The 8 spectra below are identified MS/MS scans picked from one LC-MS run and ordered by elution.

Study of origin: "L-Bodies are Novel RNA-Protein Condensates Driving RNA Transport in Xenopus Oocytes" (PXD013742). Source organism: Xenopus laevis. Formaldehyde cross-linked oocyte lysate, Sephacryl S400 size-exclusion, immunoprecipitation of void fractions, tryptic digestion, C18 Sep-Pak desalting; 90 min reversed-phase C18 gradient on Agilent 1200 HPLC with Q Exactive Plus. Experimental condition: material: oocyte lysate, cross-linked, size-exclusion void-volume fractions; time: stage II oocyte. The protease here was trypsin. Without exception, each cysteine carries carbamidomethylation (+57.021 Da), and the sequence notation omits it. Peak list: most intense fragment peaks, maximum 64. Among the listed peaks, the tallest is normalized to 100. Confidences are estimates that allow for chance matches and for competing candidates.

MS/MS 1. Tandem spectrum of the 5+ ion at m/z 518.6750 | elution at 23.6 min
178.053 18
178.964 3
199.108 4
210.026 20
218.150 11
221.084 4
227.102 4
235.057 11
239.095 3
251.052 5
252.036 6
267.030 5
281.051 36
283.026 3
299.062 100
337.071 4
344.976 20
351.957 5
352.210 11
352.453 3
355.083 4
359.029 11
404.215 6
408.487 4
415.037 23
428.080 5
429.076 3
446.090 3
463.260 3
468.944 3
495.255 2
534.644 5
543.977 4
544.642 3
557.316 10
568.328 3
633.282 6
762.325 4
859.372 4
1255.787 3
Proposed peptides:
1) FRRPFRPRPPPPQTPEGGDGEAK: strong, 90%
Chemical formula: C115H177N37O32
Fragment annotation: 218.150 [y_2], 404.215 [y_4], 633.282 [y_7], 762.325 [y_8], 859.372 [y_9], 543.977 [b_13 3+], 468.944 [b_11 3+]

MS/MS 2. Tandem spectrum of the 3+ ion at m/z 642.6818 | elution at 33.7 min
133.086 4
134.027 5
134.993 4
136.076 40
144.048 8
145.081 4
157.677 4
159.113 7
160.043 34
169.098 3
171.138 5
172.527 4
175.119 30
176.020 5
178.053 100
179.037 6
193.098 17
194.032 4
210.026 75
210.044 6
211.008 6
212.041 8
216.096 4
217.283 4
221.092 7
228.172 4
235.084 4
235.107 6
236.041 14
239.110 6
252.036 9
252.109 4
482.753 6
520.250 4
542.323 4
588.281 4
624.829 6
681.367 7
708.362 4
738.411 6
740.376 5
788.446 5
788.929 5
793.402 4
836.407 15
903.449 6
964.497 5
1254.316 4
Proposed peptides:
1) VNHTILSQLYQSPNRR: strong, 90%
Chemical formula: C83H136N28O25
Fragment annotation: 136.076 [imm(Y)], 175.119 [y_1], 681.367 [y_11 2+], 903.449 [y_7-NH3], 624.829 [y_10 2+], 740.376 [y_6-NH3], 788.446 [y_13 2+], 542.323 [y_4]

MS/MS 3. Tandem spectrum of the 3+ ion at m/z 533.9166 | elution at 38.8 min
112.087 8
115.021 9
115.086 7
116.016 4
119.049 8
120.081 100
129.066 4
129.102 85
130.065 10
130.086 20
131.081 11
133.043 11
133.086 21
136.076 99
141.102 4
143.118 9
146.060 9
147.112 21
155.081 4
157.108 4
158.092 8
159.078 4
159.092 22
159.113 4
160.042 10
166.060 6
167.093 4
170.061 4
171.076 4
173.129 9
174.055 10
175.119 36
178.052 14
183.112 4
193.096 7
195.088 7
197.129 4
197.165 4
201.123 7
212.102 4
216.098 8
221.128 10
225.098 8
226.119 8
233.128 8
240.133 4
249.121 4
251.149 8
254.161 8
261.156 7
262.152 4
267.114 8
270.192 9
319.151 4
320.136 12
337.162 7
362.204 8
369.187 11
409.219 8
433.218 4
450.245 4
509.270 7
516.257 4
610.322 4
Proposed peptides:
1) QAHIYMDMTFTNK: very strong, 99%
Chemical formula: C70H106N18O21S2
Protein: AP complex subunit beta (ap2b1.S, A0A8J1ME92)
Residues: 754-766
Fragment annotation: 120.081 [imm(F)], 136.076 [imm(Y)], 129.102 [y_1-H2O], 147.112 [y_1], 130.086 [y_1-NH3], 320.136 [b_3-NH3], 131.081 [y_2 2+], 362.204 [y_3], 261.156 [y_2], 509.270 [y_4], 337.162 [b_3], 610.322 [y_5], 433.218 [b_4-NH3], 319.151 [b_3-H2O], 450.245 [b_4]

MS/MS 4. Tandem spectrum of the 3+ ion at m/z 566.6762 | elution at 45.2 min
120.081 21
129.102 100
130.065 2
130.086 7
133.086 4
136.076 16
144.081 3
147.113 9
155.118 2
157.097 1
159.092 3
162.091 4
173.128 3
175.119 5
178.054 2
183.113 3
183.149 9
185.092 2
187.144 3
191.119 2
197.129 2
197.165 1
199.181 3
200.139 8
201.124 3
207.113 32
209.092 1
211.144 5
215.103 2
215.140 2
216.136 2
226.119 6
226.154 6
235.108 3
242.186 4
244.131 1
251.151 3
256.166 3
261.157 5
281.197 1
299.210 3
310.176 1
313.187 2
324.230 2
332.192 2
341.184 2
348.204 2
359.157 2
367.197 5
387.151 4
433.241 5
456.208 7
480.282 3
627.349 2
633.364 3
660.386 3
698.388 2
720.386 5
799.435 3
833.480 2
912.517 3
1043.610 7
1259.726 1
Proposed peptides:
1) AKVDLKPLLSSLTANK: very strong, 99%
Chemical formula: C76H136N20O23
Fragment annotation: 129.102 [y_1-H2O], 147.113 [y_1], 200.139 [b_2], 1043.610 [y_10], 130.086 [y_1-NH3], 433.241 [y_4], 720.386 [y_7], 261.157 [y_2], 183.113 [b_2-NH3], 633.364 [y_6], 299.210 [b_3], 833.480 [y_8], 332.192 [y_3], 244.131 [y_2-NH3], 281.197 [b_3-H2O]

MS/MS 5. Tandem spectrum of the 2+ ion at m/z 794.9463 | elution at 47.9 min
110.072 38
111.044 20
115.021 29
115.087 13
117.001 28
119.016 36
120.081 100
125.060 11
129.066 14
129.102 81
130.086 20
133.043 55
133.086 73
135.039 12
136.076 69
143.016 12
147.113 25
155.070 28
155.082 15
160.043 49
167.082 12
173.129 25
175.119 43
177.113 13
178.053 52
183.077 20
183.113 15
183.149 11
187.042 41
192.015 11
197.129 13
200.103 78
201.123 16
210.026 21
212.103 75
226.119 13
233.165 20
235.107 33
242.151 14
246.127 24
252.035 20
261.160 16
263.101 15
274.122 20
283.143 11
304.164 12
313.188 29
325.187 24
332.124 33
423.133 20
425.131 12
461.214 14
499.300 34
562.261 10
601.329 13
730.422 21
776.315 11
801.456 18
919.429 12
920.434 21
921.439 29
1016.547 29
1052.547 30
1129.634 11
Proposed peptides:
1) AQLFLSQAGQGSLLR: very strong, 99%
Chemical formula: C70H117N21O21
Fragment annotation: 120.081 [imm(F)], 200.103 [b_2], 175.119 [y_1], 313.188 [b_3], 1016.547 [y_10], 730.422 [y_7], 183.077 [b_2-NH3], 801.456 [y_8], 1129.634 [y_11]

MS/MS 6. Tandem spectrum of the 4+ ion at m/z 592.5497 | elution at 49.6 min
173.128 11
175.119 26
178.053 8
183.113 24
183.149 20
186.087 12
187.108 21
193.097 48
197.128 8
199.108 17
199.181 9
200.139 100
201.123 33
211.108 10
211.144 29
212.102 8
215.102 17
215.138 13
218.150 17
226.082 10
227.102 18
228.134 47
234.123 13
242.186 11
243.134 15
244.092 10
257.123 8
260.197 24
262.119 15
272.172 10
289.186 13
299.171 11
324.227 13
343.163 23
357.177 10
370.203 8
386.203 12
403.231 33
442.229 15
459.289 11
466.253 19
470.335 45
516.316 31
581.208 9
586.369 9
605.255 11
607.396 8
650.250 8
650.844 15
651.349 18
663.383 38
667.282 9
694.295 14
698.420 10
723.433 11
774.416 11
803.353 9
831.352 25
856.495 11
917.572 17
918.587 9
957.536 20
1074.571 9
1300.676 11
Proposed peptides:
1) GYNFNALGVMPECGHLHPLLK: strong, 90%
Chemical formula: C107H163N29O28S2
Fragment annotation: 193.097 [a_2], 470.335 [y_4], 260.197 [y_2], 651.349 [y_11 2+ isotope], 650.844 [y_11 2+], 1300.676 [y_11], 242.186 [y_2-H2O], 1074.571 [y_9], 667.282 [b_6], 650.250 [b_6-NH3], 607.396 [y_5]

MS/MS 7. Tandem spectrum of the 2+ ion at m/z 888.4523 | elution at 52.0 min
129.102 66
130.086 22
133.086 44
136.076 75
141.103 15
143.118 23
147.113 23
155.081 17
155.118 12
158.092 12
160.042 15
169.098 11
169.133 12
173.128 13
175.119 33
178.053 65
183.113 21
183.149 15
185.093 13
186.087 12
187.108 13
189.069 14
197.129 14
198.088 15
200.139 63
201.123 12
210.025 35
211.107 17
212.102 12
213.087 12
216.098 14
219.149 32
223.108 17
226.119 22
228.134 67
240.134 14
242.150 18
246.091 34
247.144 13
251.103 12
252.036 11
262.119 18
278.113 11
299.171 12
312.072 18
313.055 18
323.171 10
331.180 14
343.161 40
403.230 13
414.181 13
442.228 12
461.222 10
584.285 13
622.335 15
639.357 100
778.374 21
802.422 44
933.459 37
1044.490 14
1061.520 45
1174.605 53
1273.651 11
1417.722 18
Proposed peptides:
1) MGGLGSVIQMYPGGGPVR: very strong, 99%
Chemical formula: C77H126N22O22S2
Protein: tRNA (adenine(58)-N(1))-methyltransferase non-catalytic subunit TRM6 (trmt6.S, Q6GQD8)
Residues: 212-229
Fragment annotation: 639.357 [y_7], 136.076 [imm(Y)], 228.134 [internal GGL], 1174.605 [y_11], 1061.520 [y_10], 802.422 [y_8], 933.459 [y_9], 246.091 [b_3], 175.119 [y_1], 1417.722 [y_14], 622.335 [y_7-NH3], 1044.490 [y_10-NH3], 189.069 [b_2], 584.285 [b_7-H2O], 158.092 [y_1-NH3], 212.102 [internal PGG]

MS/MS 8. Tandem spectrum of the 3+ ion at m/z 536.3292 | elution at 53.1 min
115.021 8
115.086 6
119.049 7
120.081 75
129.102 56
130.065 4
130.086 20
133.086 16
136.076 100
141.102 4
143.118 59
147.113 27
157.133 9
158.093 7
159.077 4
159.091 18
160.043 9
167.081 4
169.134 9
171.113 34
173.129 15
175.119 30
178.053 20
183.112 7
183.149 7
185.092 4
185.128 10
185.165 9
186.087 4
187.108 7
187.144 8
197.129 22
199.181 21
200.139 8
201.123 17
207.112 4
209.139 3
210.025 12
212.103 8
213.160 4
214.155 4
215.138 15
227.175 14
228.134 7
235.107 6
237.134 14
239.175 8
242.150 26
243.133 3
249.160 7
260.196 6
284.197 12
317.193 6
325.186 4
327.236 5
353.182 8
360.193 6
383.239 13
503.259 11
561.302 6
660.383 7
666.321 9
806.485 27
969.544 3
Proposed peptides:
1) AVLLAGLYPNLVHVK: strong, 90%
Chemical formula: C77H127N19O18
Fragment annotation: 136.076 [imm(Y)], 143.118 [a_2], 129.102 [y_1-H2O], 171.113 [b_2], 806.485 [y_7], 147.113 [y_1], 242.150 [internal LAG], 130.086 [y_1-NH3], 383.239 [y_3], 284.197 [b_3], 660.383 [internal PNLVHV], 325.186 [internal PNL], 969.544 [y_8]